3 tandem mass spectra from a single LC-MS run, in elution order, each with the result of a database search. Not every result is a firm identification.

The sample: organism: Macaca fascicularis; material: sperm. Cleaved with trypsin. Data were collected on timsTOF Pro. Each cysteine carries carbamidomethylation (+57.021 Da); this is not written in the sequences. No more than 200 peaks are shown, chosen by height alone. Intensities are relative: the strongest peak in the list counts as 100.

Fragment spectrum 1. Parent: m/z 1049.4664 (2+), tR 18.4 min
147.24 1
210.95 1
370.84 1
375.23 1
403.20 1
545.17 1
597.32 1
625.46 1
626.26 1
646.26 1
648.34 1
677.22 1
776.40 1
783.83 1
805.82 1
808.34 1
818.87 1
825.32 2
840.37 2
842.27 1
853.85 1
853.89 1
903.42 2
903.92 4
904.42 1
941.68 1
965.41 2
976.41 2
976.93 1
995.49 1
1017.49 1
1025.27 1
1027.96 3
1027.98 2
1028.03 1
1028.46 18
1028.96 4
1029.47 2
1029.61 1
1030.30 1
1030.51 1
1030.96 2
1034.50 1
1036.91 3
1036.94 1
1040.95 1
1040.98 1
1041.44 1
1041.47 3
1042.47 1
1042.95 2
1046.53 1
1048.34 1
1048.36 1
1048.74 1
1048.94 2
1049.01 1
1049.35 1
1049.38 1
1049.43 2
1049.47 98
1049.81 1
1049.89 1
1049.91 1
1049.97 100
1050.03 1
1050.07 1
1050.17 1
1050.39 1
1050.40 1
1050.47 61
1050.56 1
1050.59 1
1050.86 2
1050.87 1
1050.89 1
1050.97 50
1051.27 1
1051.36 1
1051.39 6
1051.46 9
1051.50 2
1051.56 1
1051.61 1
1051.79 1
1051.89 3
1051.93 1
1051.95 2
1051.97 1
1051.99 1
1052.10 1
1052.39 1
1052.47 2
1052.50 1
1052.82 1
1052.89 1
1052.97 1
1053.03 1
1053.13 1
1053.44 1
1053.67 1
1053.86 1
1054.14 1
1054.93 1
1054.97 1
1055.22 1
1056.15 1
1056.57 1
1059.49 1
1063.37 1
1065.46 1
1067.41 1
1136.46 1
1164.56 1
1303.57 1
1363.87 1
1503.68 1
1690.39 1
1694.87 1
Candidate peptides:
1) YEKPQCQSDWQCLGKK[Carbamyl], 0.35
Precursor neutral mass: 2096.918 Da
Fragment assignments:
mz,ion
375.23,y3
648.34,y5
776.40,y6
1164.56,y9
903.42,y14 2+
1136.46,b9
805.82,b12 2+
1059.49,y8-H2O
403.20,b3-H2O
853.85,b13-NH3 2+
1040.95,parent-NH3 2+
1049.47,parent 2+
903.92,y14 2+ M+1
904.42,y14 2+ M+2

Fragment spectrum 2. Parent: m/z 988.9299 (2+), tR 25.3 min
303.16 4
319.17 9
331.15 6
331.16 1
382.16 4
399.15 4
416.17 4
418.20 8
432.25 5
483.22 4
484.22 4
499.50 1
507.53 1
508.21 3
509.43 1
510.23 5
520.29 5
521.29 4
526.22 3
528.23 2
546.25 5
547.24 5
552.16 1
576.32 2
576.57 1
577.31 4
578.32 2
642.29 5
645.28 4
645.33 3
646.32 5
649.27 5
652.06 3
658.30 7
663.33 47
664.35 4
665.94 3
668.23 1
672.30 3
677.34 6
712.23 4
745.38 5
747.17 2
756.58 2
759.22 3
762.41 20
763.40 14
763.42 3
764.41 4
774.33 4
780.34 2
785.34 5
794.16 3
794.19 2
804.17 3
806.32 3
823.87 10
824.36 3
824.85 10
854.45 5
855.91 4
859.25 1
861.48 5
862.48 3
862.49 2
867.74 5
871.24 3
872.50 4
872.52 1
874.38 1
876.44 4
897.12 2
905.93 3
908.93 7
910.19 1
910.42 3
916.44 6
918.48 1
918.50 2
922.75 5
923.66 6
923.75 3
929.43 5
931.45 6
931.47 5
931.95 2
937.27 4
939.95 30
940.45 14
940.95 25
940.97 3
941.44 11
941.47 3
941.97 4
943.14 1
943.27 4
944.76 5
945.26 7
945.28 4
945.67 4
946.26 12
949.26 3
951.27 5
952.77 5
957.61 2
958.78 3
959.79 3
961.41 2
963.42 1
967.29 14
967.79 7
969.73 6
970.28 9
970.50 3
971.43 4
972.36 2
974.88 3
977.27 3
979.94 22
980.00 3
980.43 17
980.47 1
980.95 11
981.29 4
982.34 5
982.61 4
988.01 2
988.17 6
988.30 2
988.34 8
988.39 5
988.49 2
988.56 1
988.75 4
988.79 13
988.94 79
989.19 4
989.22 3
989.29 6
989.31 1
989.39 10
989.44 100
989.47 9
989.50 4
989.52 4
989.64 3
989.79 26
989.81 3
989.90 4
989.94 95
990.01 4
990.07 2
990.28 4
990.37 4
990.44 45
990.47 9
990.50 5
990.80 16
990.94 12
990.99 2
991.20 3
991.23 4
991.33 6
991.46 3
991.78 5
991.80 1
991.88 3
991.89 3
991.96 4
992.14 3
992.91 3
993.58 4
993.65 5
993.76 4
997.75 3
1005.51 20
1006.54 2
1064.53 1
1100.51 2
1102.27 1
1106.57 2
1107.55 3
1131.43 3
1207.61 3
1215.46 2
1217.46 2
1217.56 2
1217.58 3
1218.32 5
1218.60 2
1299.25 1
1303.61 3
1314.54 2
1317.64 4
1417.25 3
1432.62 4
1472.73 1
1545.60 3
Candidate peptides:
1) SAATSGAGS[Phospho]TTSGVVSGSLGSR, 0.75
Precursor neutral mass: 1975.845 Da
Fragment assignments:
mz,ion
319.17,y3
432.25,y4
576.32,y6
663.33,y7
762.41,y8
861.48,y9
918.50,y10
1005.51,y11
1106.57,y12
1207.61,y13
780.34,y17 2+
823.87,y18 2+
874.38,y19 2+
331.16,b4
418.20,b5
546.25,b7
972.36,b11
1215.46,b14
1314.54,b15
645.33,y7-H2O
646.32,y7-NH3
745.38,y8-NH3
528.23,b7-H2O
672.30,b9-H3PO4
961.41,b12-H3PO4
1303.61,b16-H3PO4
939.95,parent-H3PO4 2+
979.94,parent-H2O 2+
988.94,parent 2+
763.40,y8 M+1
862.49,y9 M+1
940.45,parent-H3PO4 2+ M+1
940.95,parent-H3PO4 2+ M+2
941.44,parent-H3PO4 2+ M+3
980.43,parent-H2O 2+ M+1

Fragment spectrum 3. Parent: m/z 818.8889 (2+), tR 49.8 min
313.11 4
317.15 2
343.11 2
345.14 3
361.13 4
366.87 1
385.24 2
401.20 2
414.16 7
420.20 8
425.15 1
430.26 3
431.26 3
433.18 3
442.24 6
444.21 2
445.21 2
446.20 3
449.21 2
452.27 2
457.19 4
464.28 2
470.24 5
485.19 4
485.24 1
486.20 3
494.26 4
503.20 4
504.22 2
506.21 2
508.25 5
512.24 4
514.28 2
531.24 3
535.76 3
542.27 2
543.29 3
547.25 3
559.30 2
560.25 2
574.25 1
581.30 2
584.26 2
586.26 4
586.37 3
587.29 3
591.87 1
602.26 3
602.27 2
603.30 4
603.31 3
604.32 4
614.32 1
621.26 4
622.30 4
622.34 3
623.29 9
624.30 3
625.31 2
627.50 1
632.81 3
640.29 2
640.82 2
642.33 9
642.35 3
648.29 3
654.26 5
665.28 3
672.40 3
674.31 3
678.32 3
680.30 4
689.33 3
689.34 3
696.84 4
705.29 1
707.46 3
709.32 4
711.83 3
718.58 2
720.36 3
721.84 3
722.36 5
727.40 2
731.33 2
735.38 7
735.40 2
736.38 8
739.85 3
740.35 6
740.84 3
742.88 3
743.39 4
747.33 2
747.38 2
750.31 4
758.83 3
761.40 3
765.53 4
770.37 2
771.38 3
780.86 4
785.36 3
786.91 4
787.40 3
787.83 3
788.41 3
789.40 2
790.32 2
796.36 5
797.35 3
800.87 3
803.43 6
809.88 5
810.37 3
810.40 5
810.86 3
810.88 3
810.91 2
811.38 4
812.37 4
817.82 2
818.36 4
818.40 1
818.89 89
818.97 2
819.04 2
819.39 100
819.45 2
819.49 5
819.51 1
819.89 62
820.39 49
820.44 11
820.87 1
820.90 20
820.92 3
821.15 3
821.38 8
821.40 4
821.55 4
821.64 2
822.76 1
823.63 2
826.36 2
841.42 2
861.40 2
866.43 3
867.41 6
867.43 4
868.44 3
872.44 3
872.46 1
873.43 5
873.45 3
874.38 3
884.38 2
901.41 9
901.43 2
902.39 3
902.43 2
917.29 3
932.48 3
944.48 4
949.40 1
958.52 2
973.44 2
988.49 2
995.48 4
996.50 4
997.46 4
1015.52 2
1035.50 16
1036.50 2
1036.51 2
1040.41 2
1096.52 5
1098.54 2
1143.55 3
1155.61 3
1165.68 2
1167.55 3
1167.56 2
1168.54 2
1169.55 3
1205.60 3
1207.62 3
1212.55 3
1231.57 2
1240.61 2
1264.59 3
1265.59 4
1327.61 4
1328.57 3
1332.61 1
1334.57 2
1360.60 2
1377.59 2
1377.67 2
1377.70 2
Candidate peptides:
1) GTSDAAVYHLTTDGTK, 0.99
Elemental formula: C69H109N19O27; Explained intensity: 32%; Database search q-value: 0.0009; Precursor neutral mass: 1635.763 Da
Fragment assignments:
mz,ion
420.20,y4
622.30,y6
735.38,y7
872.44,y8
1035.50,y9
1205.60,y11
603.31,y11 2+
739.85,y14 2+
361.13,b4
503.20,b6
602.27,b7
902.39,b9
508.25,b10 2+
1332.61,b13
504.22,y5-NH3
731.33,y14-NH3 2+
414.16,b5-H2O
485.19,b6-H2O
584.26,b7-H2O
747.33,b8-H2O
884.38,b9-H2O
997.46,b10-H2O
809.88,parent-H2O 2+
810.37,parent-NH3 2+
818.89,parent 2+
345.14,int SDAA
810.88,parent-NH3 2+ M+1
811.38,parent-NH3 2+ M+2
819.39,parent 2+ M+1
1036.50,y9 M+1